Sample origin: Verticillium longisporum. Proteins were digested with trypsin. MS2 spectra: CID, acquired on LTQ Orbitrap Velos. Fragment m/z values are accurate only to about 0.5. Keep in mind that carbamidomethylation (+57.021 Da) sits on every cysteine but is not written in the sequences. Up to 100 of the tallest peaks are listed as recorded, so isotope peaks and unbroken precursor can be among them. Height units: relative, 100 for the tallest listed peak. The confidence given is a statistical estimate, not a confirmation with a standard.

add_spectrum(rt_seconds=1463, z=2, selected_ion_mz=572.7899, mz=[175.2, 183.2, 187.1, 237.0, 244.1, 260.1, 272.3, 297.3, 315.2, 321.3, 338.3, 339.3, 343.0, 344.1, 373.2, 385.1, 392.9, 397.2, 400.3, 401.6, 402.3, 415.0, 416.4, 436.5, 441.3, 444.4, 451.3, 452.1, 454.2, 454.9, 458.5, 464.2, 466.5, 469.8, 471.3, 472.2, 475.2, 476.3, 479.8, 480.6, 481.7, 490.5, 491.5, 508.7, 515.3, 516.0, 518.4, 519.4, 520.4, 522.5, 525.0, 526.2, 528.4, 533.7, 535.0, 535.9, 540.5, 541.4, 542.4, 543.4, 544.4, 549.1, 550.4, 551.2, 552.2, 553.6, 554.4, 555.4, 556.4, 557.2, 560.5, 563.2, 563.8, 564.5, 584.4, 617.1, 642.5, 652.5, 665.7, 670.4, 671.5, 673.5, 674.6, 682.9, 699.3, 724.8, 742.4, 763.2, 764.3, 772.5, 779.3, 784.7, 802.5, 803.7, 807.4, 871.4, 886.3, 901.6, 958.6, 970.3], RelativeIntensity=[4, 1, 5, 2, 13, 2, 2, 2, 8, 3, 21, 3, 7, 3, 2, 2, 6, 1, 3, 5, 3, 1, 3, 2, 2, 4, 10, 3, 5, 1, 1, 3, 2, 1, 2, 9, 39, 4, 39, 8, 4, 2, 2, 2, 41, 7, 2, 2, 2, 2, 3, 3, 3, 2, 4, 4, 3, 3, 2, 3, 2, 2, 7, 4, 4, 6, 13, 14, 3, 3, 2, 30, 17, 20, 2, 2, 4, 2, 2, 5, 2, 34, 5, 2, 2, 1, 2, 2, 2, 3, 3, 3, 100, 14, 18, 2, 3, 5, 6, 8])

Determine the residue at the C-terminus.
Arginine (R).

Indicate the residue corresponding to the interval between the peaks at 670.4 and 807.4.
Peak-to-peak difference 137.0; matches histidine (H), residue mass 137.1.

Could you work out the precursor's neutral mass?
1143.565 Da; that is (m/z − 1.00728) times 2.

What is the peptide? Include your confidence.
1. DAGVEVVHYR - high, 99%

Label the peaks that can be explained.
175.2 [y1], 187.1 [b2], 244.1 [b3], 315.2 [a4], 338.3 [y2], 343.0 [b4], 451.3 [y7++], 454.2 [b5-H2O], 472.2 [b5], 475.2 [y3], 476.3 [y3 iso1], 479.8 [y8++], 515.3 [y9++], 563.8 [precursor-H2O++], 670.4 [b7], 671.5 [b7 iso1], 673.5 [y5], 674.6 [y5 iso1], 802.5 [y6], 803.7 [y6 iso1], 807.4 [b8], 901.6 [y7], 958.6 [y8]

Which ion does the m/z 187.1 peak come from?
That's b2 at m/z 187.1, in other words the first 2 residues (DA), charge 1+.